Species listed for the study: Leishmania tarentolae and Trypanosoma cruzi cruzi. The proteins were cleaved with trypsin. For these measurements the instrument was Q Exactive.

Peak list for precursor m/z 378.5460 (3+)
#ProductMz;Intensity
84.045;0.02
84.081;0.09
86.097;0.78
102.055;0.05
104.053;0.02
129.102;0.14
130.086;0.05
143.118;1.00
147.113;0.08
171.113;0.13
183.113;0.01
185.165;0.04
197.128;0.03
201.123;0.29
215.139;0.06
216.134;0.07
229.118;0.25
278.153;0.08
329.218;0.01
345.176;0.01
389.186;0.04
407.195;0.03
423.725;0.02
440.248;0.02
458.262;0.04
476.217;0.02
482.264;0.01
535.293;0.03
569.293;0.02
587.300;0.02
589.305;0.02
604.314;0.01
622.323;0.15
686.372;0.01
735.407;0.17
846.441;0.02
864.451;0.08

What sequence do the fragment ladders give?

Given a precursor m/z of 378.5460 and a charge of 3+, the neutral mass equals 1132.616 Da.

y ions: C-terminus first, starting mass water plus a proton (19.018):
y1 147.113: +128.095 = K
y2 278.153: +131.040 = M
y3 407.195: +129.042 = E
y4 535.293: +128.098 = K
y5 622.323: +87.030 = S
y6 735.407: +113.084 = L/I
y7 864.451: +129.044 = E
Taking the last y ion from MH+ leaves 269.17 = perhaps L/I + R (order unknown)

Combined: <269.17>ELSKEMK. These steps give only the mass of each gap. L stands for leucine or isoleucine, which have the same mass.

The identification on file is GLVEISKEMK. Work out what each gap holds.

GLV weighs 269.174, for the gap of 269.17.
Whole peptide: calculated 1132.616 Da, measured 1132.616.

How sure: firm, 99%
Peak labels:
y1: 147.113
y2: 278.153
y3: 407.195
y4: 535.293
y5: 622.323
y6: 735.407
y7: 864.451
y8^2: 482.264
b2: 171.113
y1-H2O: 129.102
y1-NH3: 130.086
y3-H2O: 389.186
y5-H2O: 604.314
y7-H2O: 846.441
y7-H2O^2: 423.725
a2: 143.118
internal IS-H2O: 183.113
internal IS: 201.123
internal SK: 216.134
internal VE: 229.118
internal ISK: 329.218
internal SKE: 345.176
internal EISK: 458.262
internal SKEM: 476.217
imm(E-H2O): 84.045
imm(K-NH3): 84.081
imm(L/I): 86.097
imm(E): 102.055
imm(M): 104.053